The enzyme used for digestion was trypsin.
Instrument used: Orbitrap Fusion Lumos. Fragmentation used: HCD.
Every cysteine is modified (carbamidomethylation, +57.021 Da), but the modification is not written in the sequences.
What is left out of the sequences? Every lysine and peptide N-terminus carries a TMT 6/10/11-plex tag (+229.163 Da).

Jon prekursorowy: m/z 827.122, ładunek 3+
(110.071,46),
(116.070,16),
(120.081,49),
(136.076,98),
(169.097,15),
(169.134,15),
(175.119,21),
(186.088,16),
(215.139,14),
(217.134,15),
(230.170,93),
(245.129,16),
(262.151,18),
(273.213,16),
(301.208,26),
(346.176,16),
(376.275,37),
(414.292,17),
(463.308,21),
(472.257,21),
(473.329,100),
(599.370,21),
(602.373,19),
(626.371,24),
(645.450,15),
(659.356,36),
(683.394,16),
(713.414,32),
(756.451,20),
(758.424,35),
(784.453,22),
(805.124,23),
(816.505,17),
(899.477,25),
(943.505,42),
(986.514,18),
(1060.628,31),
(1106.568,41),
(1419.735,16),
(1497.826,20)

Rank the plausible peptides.
TQEAVQGYIAEPFTIEPK
Assignment confidence: 99%
Could also be: -

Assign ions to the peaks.
y2 (473.329); imm Y (136.076); tag ion (230.170); imm F (120.081); b7 (943.505); b8 (1106.568); y1 (376.275); b4 (659.356); b5 (758.424); y7 (1060.628); y3 (602.373); y5 (816.505); internal PF (245.129); internal QG (186.088); internal PFT (346.176); b11 (1419.735); internal PF-CO (217.134); internal TI (215.139)